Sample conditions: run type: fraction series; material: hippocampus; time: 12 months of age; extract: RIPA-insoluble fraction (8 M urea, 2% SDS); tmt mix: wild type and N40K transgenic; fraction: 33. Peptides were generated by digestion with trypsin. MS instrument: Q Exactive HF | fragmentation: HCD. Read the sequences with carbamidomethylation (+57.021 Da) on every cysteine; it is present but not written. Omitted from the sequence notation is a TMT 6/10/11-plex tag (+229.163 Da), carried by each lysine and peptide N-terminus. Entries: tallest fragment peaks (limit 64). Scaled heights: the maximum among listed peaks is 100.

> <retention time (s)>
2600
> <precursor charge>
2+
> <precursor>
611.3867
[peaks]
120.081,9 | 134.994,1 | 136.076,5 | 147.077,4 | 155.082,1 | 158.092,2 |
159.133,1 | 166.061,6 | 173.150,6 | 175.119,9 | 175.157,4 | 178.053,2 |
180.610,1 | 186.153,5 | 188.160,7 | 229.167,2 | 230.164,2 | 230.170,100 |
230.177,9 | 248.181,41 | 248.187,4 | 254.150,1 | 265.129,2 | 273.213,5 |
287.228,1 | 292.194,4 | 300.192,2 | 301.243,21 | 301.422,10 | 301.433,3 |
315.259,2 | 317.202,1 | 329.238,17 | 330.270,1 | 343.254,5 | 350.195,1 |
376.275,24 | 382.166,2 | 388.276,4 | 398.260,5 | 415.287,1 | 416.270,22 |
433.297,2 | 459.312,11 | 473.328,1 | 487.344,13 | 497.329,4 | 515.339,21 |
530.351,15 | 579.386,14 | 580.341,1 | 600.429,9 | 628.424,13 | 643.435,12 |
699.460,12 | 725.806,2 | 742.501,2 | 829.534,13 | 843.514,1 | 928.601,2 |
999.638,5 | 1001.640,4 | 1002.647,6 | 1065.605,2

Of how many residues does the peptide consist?
The peptide has 7 residues.

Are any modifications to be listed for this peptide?
Yes, specifically oxidation on M6.

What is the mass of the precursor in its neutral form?
It is 1220.759 Da, since (m/z − 1.00728) × 2 gives that value.

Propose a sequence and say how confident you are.
VSVIAM[+15.9949]K - 98%

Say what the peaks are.
376.28 y1; 329.24 b1; 416.27 b2; 515.34 b3; 628.42 b4; 699.46 b5; 459.31 y2-CH4SO; 530.35 y3-CH4SO; 643.44 y4-CH4SO; 742.50 y5-CH4SO; 829.53 y6-CH4SO; 398.26 b2-H2O; 497.33 b3-H2O; 301.24 a1; 388.28 a2; 487.34 a3; 600.43 a4; 579.39 precursor-CH4SO²⁺; 300.19 internal SVI; 230.17 tag ion

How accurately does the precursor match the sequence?
With a calculated m/z of 611.3857, the error comes to +1.7 ppm.

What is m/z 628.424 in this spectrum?
At m/z 628.424: b4, corresponding to the first 4 residues (VSVI), charge 1+.

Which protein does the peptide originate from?
Tenascin (Tnc, Q80YX1), residues 1686 to 1692.

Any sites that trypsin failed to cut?
No.